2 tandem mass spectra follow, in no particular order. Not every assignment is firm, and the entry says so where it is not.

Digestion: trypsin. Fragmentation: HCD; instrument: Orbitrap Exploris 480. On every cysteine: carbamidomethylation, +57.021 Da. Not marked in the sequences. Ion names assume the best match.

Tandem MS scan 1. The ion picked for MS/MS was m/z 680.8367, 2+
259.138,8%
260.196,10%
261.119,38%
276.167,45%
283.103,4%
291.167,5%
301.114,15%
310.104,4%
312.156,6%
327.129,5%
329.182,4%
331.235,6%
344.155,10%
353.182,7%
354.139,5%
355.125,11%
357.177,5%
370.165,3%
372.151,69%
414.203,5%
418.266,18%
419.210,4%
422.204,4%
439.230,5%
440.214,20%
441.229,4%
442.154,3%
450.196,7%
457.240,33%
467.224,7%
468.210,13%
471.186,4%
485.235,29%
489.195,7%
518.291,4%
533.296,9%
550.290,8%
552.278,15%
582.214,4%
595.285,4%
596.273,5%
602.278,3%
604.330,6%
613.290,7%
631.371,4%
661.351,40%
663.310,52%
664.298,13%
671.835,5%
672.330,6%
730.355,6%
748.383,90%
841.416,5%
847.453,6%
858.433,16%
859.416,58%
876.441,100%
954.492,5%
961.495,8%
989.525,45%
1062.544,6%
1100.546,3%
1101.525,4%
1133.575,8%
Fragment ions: 260.196 (y2 +IK); 418.266 (y4 +AS); 533.296 (y5 +D); 604.330 (y6 +A); 661.351 (y7 +G); 748.383 (y8 +S); 876.441 (y9 +Q); 989.525 (y10 +I); 372.151 (b4); 485.235 (b5 +I); 613.290 (b6 +Q); 858.433 (y9-H2O); 859.416 (y9-NH3); 550.290 (y11-H2O²⁺); 354.139 (b4-H2O); 355.125 (b4-NH3); 467.224 (b5-H2O); 468.210 (b5-NH3); 595.285 (b6-H2O); 344.155 (a4); 457.240 (a5); 671.835 (p-H2O²⁺); 672.330 (p-NH3²⁺); 301.114 (int(GDQ)); 329.182 (int(IQS)); 357.177 (int(DQI))
First choice: AGDQIQSGADASIK
Estimated confidence: 75%
Runners-up: -

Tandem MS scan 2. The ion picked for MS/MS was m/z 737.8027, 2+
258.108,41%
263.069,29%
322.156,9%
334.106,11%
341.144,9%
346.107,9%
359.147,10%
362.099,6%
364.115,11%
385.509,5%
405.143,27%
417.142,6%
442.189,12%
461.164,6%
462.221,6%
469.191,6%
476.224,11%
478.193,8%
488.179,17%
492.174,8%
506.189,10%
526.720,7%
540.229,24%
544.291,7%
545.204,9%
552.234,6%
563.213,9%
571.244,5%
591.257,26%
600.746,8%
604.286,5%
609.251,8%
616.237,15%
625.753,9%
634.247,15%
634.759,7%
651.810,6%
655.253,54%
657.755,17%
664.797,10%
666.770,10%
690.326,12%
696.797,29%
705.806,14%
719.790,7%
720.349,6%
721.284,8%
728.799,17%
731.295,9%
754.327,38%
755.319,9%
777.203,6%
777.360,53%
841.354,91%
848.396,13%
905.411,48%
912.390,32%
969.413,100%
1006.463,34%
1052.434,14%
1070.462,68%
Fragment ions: 469.191 (y3 +MM[Dioxidation]R); 540.229 (y4 +A); 655.253 (y5 +D); 754.327 (y6 +V); 841.354 (y7 +S); 912.390 (y8 +A); 969.413 (y9 +G); 1070.462 (y10 +T); 609.251 (y11²⁺ +M[Oxidation]); 666.770 (y12²⁺ +D); 258.108 (b3 +AAD); 405.143 (b4 +M[Oxidation]); 506.189 (b5 +T); 563.213 (b6 +G); 634.247 (b7 +A); 721.284 (b8 +S); 657.755 (y12-H2O²⁺); 341.144 (b4-CH4SO); 442.189 (b5-CH4SO); 488.179 (b5-H2O); 545.204 (b6-H2O); 616.237 (b7-H2O); 478.193 (a5); 705.806 (p-CH4SO²⁺); 728.799 (p-H2O²⁺); 263.069 (int(DM[Oxidation])); 334.106 (int(ADM[Oxidation])); 346.107 (int(DM[Oxidation]T-H2O)); 364.115 (int(DM[Oxidation]T))
First choice: AADM[Oxidation]TGASVDAMM[Dioxidation]R
Estimated confidence: 45%
Runners-up: AADM[Oxidation]TGASVDAM[Dioxidation]MR (confidence 45%)
Same sequence; the site is what is uncertain.